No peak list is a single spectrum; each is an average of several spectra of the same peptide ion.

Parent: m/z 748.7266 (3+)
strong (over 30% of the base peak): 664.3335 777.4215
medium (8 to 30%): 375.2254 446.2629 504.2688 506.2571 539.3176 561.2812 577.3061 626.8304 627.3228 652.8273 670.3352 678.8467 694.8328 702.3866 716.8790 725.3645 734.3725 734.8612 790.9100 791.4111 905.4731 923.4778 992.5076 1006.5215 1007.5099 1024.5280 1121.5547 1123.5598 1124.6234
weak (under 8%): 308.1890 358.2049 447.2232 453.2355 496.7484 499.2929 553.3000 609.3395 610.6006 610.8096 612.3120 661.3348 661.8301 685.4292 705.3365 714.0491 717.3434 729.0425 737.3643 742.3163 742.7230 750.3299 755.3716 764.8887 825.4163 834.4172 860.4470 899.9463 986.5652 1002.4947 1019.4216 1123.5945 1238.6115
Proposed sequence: ISQLHGSISTVESQLSMASLR [0.99]
Mods: none | Formula: C94H162N28O33S | Theoretical neutral mass: 2243.1580 Da | Intensity explained: 69%
Explained peaks: 375.23 is y3, 446.26 is y4, 577.31 is y5, 664.33 is y6, 777.42 is y7, 905.47 is y8, 453.24 is y8^2+, 992.51 is y9, 496.75 is y9^2+, 1121.55 is y10, 561.28 is y10^2+, 610.81 is y11^2+, 661.33 is y12^2+, 923.48 is b9, 1024.53 is b10, 1123.59 is b11, 626.83 is b12^2+, 670.34 is b13^2+, 734.37 is b14^2+, 790.91 is b15^2+, 834.42 is b16^2+, 899.95 is b17^2+, 358.20 is y3-NH3, 652.83 is y12-NH3^2+, 1006.52 is b10-H2O, 1007.51 is b10-NH3, 504.27 is b10-NH3^2+, 553.30 is b11-H2O^2+, 661.83 is b13-NH3^2+, 725.36 is b14-H2O^2+, 825.42 is b16-H2O^2+, 742.72 is precursor-H2O^3+, 627.32 is b12^2+ isotope, 791.41 is b15^2+ isotope

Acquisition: The sample comes from Zea mays. Which fragmentation method? CID.